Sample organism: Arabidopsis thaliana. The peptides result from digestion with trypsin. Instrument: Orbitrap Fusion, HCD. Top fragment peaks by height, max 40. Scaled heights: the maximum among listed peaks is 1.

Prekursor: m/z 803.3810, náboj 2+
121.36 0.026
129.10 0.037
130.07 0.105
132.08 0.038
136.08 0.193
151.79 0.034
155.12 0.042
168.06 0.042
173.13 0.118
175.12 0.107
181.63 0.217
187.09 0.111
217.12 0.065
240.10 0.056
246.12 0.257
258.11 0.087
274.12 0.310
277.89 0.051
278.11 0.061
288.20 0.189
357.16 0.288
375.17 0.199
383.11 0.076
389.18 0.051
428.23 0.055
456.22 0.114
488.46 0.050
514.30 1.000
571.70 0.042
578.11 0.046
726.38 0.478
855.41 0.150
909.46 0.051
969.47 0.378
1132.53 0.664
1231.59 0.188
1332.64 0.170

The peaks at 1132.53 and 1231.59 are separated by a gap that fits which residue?
The peaks are 99.06 apart, matching valine (V) with residue mass 99.07.

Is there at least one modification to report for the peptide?
None to report.

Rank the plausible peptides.
SWTVYNEPDPELR - 99%

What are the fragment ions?
514.30 y4 | 1132.53 y9 | 726.38 y6 | 969.47 y8 | 274.12 b2 | 357.16 b3-H2O | 246.12 a2 | 375.17 b3 | 136.08 Y immonium | 288.20 y2 | 1231.59 y10 | 1332.64 y11 | 855.41 y7 | 456.22 b4-H2O | 175.12 y1 | 278.11 internal YN